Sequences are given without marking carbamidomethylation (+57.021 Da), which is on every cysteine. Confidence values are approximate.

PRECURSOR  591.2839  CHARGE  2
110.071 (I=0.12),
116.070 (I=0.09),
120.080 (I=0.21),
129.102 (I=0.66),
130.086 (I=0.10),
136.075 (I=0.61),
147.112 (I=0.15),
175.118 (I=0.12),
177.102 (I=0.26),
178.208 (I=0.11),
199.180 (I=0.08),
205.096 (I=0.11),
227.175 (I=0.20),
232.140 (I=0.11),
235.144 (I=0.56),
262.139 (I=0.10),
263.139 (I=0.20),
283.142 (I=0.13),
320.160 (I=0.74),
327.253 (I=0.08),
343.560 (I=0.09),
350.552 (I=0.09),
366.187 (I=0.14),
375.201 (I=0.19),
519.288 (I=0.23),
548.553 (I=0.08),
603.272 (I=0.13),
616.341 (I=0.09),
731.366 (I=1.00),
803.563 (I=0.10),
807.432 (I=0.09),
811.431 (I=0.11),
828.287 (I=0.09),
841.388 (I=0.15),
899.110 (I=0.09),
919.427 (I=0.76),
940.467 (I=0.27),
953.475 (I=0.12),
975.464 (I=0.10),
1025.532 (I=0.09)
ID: VYGMPDSERK 98%
Mods: none; Chemical formula: C50H80N14O17S; Share of listed intensity explained: 59%; Backbone bonds with an ion: 5 of 9; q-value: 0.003; Protein match: SprE (sprE, A1E5T9); Position in protein: 412-421
Peak identities: 147.112 (y1 +K), 519.288 (y4 +SER), 731.366 (y6 +PD), 366.187 (y6++), 919.427 (y8 +GM), 263.139 (b2 +VY), 320.160 (b3 +G), 129.102 (y1-H2O), 130.086 (y1-NH3), 235.144 (a2), 136.075 (immonium Y)

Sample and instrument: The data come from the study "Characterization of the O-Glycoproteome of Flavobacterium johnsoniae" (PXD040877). The material is from Flavobacterium johnsoniae UW101. Recorded for this sample: strain: UW101; extract: SDS-PAGE gel bands, trypsin digest. Protease for the digest: trypsin. Instrument = Orbitrap Fusion Lumos.